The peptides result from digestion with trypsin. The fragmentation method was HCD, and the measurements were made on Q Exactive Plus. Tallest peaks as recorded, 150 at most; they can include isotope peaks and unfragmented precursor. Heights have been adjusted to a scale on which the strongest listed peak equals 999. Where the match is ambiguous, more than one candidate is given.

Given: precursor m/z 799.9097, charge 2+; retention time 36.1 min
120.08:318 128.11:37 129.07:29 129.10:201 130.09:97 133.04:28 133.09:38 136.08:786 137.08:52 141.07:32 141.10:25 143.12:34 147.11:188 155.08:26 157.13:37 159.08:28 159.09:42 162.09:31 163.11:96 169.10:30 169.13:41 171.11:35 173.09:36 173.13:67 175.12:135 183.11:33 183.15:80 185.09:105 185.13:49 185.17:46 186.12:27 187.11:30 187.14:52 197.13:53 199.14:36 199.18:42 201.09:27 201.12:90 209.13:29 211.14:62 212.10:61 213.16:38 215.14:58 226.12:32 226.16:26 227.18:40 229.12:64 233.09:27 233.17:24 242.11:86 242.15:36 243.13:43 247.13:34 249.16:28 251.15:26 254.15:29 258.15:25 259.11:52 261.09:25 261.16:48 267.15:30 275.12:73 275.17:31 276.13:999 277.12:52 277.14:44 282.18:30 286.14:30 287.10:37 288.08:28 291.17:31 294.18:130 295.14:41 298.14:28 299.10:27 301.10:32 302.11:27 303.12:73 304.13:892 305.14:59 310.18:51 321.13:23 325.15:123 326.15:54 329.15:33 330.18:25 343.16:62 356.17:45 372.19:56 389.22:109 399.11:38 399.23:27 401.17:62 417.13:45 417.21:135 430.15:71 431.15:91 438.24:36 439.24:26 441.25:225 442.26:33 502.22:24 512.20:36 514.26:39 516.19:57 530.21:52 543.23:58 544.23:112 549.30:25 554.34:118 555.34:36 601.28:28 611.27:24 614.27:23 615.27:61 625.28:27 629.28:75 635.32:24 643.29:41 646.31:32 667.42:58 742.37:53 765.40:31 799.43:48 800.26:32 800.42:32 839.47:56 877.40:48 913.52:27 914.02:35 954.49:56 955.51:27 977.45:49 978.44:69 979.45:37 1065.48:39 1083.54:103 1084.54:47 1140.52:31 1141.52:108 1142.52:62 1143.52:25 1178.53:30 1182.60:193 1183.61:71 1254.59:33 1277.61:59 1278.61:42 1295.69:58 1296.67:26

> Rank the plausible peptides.
[Delta:H(2)C(2)]-NYIVEDGDIIFFK (85%)

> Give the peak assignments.
a2 = 276.13 | b2 = 304.13 | imm(Y) = 136.08 | imm(F) = 120.08 | y3 = 441.25 | y1-H2O = 129.10 | y10 = 1182.60 | y1 = 147.11 | b3 = 417.21 | y2 = 294.18 | y4 = 554.34 | a3 = 389.22 | y9 = 1083.54 | y1-NH3 = 130.09 | VE-CO internal = 201.12 | y10 iso1 = 1183.61 | VE internal = 229.12 | VEDG internal = 401.17 | y5 = 667.42 | y11 = 1295.69 | y8 = 954.49 | y7 = 839.47 | imm(Y) iso1 = 137.08 | IF internal = 261.16 | y9 iso1 = 1084.54 | IV-CO internal = 185.17 | EDGD internal = 417.13 | II-CO internal = 199.18 | FF internal = 295.14 | II internal = 227.18 | IV internal = 213.16 | b2-NH3 = 287.10 | y4 iso1 = 555.34 | b1 = 141.07 | FF-CO internal = 267.15 | DGD internal = 288.08 | IF-CO internal = 233.17

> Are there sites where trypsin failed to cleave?
Count: 0.

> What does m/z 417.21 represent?
Assignment for m/z 417.21: b3, i.e. the first 3 residues (NYI), charge 1+.

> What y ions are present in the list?
y1, y2, y3, y4, y5, y7, y8, y9, y10 and y11.

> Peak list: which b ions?
b1, b2 and b3.